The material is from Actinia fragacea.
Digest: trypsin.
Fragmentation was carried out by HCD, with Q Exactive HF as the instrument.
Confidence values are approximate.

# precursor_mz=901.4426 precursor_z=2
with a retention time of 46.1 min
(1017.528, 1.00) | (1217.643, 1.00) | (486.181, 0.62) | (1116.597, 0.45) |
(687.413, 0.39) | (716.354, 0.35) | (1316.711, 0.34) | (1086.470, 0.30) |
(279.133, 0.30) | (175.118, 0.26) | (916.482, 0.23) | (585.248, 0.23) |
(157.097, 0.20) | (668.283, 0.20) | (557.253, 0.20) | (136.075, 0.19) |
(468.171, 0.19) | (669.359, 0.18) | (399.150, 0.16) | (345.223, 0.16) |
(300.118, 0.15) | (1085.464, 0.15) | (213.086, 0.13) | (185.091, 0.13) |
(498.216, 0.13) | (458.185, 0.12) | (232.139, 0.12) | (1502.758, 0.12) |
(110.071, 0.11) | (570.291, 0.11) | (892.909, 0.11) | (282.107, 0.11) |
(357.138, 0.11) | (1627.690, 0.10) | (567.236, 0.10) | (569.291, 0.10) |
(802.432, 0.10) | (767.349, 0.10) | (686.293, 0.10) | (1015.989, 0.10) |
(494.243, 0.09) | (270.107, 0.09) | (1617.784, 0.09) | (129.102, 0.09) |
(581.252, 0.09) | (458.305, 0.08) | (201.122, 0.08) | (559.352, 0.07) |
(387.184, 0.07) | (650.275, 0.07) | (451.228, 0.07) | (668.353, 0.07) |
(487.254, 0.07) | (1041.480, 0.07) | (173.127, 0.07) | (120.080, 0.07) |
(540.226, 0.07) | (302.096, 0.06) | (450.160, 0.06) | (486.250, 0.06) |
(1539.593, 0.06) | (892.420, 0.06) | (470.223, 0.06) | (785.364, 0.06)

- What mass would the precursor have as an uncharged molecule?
  A neutral mass of 1800.871 Da follows from (m/z − 1.00728) × 2.

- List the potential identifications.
  1. SPDGEVTVTNDGATILGR, probability 0.99

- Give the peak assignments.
  1017.528 y10 | 1217.643 y12 | 486.181 b5 | 1116.597 y11 | 687.413 y7 | 1316.711 y13 | 175.118 y1 | 916.482 y9 | 585.248 b6 | 157.097 a2 | 668.283 b7-H2O | 557.253 a6 | 468.171 b5-H2O | 399.150 internal PDGE | 345.223 y3 | 300.118 b3 | 213.086 internal PD | 185.091 b2 | 498.216 internal PDGEV | 458.185 a5 | 232.139 y2 | 282.107 b3-H2O | 357.138 b4 | 567.236 b6-H2O | 802.432 y8 | 767.349 b8-H2O | 686.293 b7 | 270.107 internal PDG | 458.305 y4 | 201.122 internal VT | 559.352 y5 | 387.184 internal GEVT | 173.127 internal VT-CO | 302.096 internal DGE | 785.364 b8

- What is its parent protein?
  T-complex protein 1 subunit epsilon (LOC116295640, A0A6P8I3I3, Actinia tenebrosa), residues 69 to 86.

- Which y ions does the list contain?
  y1, y2, y3, y4, y5, y7, y8, y9, y10, y11, y12 and y13.